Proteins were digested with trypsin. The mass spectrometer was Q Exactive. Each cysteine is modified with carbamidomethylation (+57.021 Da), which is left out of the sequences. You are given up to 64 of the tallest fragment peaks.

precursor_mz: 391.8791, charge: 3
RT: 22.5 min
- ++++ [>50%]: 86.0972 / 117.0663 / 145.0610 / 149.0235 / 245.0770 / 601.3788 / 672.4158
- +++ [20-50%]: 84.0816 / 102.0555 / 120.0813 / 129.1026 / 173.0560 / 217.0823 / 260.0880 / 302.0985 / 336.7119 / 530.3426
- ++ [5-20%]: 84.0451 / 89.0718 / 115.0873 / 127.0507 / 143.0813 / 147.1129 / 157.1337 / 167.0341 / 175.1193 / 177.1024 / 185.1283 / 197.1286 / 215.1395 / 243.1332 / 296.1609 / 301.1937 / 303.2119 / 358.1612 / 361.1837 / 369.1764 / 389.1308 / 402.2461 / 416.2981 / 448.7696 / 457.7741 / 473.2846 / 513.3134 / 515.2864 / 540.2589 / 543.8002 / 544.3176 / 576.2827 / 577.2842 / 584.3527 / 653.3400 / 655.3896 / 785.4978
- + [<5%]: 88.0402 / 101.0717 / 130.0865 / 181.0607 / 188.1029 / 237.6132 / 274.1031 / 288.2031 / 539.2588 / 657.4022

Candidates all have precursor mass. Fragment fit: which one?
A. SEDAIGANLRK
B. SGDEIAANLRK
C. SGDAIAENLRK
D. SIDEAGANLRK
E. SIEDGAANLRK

It's B: SGDEIAANLRK. Matched b and y ion counts: 8 for A, 15 for B, 9 for C, 7 for D and 9 for E.

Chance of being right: 0.99
Identified fragments:
84.0451	E-H2O immonium
84.0816	K-NH3 immonium
86.0972	L/I immonium
88.0402	D immonium
102.0555	E immonium
115.0873	AA-CO internal
117.0663	a2
127.0507	b2-H2O
129.1026	y1-H2O
130.0865	y1-NH3
143.0813	AA internal
145.0610	b2
147.1129	y1
157.1337	IA-CO internal
173.0560	GD internal
185.1283	IA internal
215.1395	EI-CO internal
217.0823	DE-CO internal
243.1332	EI internal
245.0770	DE internal
260.0880	b3
301.1937	y5²⁺
302.0985	GDE internal
303.2119	y2
336.7119	y6²⁺
358.1612	DEI internal
389.1308	b4
416.2981	y3
448.7696	y8-H2O²⁺
457.7741	y8²⁺
513.3134	y4-NH3
515.2864	y9²⁺
530.3426	y4
543.8002	y10²⁺
584.3527	y5-NH3
601.3788	y5
655.3896	y6-NH3
672.4158	y6
785.4978	y7